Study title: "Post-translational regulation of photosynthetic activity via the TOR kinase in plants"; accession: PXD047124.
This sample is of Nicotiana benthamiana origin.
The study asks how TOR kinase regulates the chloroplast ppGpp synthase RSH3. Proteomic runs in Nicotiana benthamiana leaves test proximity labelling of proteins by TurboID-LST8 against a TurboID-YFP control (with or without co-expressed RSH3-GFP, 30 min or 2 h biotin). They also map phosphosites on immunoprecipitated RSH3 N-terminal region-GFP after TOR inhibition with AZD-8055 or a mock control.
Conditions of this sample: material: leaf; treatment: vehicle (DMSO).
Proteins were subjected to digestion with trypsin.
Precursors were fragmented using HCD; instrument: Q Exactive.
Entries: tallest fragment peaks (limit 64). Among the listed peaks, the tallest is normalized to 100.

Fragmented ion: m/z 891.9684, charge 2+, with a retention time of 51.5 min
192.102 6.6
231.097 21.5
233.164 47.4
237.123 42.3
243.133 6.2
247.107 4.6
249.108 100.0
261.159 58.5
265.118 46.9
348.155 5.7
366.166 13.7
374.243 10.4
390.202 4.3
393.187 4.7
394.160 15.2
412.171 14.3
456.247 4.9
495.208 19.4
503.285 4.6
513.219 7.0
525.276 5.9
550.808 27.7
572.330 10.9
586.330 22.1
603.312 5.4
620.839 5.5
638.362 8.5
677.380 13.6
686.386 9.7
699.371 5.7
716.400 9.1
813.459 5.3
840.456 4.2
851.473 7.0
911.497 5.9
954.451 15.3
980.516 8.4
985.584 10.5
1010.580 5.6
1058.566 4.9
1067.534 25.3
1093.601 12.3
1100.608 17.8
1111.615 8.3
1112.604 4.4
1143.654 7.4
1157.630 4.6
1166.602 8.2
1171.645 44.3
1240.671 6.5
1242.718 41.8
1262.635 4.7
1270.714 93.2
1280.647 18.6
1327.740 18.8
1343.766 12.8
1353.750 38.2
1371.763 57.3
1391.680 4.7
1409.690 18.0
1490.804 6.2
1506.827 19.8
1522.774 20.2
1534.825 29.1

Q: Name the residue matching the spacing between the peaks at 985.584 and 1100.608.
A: A difference of 115.024 is observed; it matches aspartate (D), residue mass 115.027.

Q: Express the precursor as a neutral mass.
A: The value is 1781.922 Da, the product of (m/z − 1.00728) and 2.

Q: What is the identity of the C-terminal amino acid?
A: It is glutamate (E).

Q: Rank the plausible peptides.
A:
1. IFLENVIRDAVTYTE, 0.99

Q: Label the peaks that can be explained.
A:
| m/z | ion |
|---|---|
| 249.108 | y2 |
| 412.171 | y3 |
| 513.219 | y4 |
| 954.451 | y8 |
| 1067.534 | y9 |
| 1166.602 | y10 |
| 1280.647 | y11 |
| 1409.690 | y12 |
| 1522.774 | y13 |
| 261.159 | b2 |
| 374.243 | b3 |
| 503.285 | b4 |
| 716.400 | b6 |
| 985.584 | b8 |
| 1100.608 | b9 |
| 550.808 | b9²⁺ |
| 1171.645 | b10 |
| 586.330 | b10²⁺ |
| 1270.714 | b11 |
| 1371.763 | b12 |
| 686.386 | b12²⁺ |
| 1534.825 | b13 |
| 231.097 | y2-H2O |
| 394.160 | y3-H2O |
| 495.208 | y4-H2O |
| 1262.635 | y11-H2O |
| 1391.680 | y12-H2O |
| 699.371 | b6-NH3 |
| 1353.750 | b12-H2O |
| 677.380 | b12-H2O²⁺ |
| 233.164 | a2 |
| 1143.654 | a10 |
| 1242.718 | a11 |
| 1343.766 | a12 |
| 1506.827 | a13 |
| 237.123 | int(TY-CO) |
| 243.133 | int(LE) |
| 247.107 | int(TY-H2O) |
| 265.118 | int(TY) |
| 348.155 | int(TYT-H2O) |
| 366.166 | int(TYT) |
| 390.202 | int(FLE) |
| 456.247 | int(LENV) |

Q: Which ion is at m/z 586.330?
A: At m/z 586.330: b10²⁺, corresponding to the first 10 residues (IFLENVIRDA), charge 2+.

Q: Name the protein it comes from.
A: Histone H4 (LOC104249611, A0A1U7Z0C3, Nicotiana sylvestris), residues 61 to 75 (not unique: other genes encoding it, 7).